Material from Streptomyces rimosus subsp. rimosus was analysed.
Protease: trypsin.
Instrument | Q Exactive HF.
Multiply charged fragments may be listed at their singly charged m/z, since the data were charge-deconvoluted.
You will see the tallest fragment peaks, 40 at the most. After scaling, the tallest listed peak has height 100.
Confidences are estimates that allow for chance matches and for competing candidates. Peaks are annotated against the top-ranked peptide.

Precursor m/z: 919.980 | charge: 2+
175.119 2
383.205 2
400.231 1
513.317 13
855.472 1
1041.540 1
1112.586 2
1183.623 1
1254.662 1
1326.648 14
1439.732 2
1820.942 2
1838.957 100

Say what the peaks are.
1838.957 = parent | 1326.648 = b13 | 513.317 = y4 | 175.119 = y1 | 1439.732 = b14 | 383.205 = y3-NH3 | 1112.586 = y10 | 400.231 = y3 | 1183.623 = y11 | 1254.662 = y12 | 855.472 = y8

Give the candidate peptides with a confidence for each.
1) AREEVAAAWGVADLPQR - very strong

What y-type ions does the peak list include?
y1, y3, y4, y8, y10, y11 and y12.

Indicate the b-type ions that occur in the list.
b13 and b14.